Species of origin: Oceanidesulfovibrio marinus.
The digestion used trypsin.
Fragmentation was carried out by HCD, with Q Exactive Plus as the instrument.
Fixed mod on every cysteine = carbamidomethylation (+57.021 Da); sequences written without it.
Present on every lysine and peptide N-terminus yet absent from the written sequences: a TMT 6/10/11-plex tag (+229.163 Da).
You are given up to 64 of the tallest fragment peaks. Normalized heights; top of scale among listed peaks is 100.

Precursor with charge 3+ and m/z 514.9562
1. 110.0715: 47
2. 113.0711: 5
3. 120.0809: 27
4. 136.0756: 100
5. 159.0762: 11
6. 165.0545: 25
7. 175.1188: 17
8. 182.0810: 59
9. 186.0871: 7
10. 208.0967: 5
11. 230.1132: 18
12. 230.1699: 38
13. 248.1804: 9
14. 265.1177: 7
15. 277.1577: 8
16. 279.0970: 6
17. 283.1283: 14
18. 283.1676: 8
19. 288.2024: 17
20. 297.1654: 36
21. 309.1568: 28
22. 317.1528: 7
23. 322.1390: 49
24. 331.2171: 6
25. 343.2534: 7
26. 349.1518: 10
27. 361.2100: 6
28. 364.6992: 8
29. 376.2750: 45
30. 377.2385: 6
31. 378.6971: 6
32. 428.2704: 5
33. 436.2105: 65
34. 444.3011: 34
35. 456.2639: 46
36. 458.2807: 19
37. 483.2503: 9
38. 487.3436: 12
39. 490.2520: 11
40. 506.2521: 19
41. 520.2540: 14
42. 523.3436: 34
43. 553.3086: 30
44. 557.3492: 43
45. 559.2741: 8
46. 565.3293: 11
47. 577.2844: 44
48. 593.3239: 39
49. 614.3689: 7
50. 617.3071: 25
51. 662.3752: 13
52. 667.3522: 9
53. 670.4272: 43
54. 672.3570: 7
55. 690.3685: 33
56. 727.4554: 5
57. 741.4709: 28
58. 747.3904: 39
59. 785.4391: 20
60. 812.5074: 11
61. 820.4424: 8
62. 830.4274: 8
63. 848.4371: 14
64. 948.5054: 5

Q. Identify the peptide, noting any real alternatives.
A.
1. IDVIAANPPTM[+15.9949]R - confident, 99%

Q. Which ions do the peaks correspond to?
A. {"670.4272": "b4", "557.3492": "b3", "230.1699": "intact tag", "553.3086": "y5-CH4SO", "741.4709": "b5", "309.1568": "y5²⁺", "617.3071": "y5", "458.2807": "b2", "175.1188": "y1", "520.2540": "y4", "812.5074": "b6", "667.3522": "y6-CH4SO", "277.1577": "y5-CH4SO²⁺", "343.2534": "b1"}

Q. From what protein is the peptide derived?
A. Uncharacterized protein (E8L03_05950, A0ABX6ND38), residues 112 to 123; number of other genes with the same peptide: 1.